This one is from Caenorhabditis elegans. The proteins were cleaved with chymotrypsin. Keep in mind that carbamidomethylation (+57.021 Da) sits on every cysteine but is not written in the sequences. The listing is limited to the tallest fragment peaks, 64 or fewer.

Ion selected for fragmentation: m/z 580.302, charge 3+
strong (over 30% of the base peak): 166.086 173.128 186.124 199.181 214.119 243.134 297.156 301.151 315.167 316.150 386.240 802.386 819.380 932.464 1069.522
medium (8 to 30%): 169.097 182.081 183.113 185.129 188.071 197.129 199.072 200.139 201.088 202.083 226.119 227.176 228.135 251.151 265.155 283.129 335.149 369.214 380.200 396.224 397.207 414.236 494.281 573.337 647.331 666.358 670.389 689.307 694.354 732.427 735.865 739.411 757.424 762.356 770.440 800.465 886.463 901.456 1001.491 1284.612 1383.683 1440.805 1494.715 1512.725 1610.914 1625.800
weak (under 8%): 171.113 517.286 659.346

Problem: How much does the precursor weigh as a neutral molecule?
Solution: With 1.00728 as the proton mass, (m/z − 1.00728) × 3 = 1737.884 Da.

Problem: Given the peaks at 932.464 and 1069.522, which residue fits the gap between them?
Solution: With a residue mass of 137.059, histidine (H) matches the gap of 137.058.

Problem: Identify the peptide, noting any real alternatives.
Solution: ILEVSQHLGDNVVRC, very high, 99%

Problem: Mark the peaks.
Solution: 199.181 (a2) | 227.176 (b2) | 297.156 (int. VSQ-18) | 315.167 (int. VSQ) | 316.150 (int. EVS) | 335.149 (y2) | 647.331 (y5) | 762.356 (y6) | 819.380 (y7) | 932.464 (y8) | 1069.522 (y9) | 1284.612 (y11) | 1383.683 (y12) | 1494.715 (y13-18) | 1512.725 (y13) | 1625.800 (y14)

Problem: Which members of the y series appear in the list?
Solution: y2, y5, y6, y7, y8, y9, y11, y12, y13 and y14.

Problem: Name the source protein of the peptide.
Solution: ATP synthase subunit beta, mitochondrial (atp-2, P46561), residues 105 to 119.